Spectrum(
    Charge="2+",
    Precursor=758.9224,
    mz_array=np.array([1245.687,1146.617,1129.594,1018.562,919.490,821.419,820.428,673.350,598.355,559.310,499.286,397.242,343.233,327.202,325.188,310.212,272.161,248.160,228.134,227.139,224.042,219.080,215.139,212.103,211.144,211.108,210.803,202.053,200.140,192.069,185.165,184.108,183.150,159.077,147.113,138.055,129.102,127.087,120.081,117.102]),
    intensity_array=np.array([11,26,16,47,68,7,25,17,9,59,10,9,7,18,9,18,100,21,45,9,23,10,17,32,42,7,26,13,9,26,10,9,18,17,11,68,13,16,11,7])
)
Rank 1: unassigned
Observed mass: 1515.830 Da

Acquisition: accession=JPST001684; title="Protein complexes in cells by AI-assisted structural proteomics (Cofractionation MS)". Derived from Bacillus subtilis subsp. subtilis str. 168. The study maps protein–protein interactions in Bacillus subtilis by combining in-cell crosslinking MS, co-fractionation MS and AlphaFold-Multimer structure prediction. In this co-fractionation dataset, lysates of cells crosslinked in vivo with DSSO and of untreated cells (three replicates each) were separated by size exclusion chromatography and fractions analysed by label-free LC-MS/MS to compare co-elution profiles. Experimental condition: strain: 168. The peptides come from proteins digested with trypsin. Spectrometer: Q Exactive.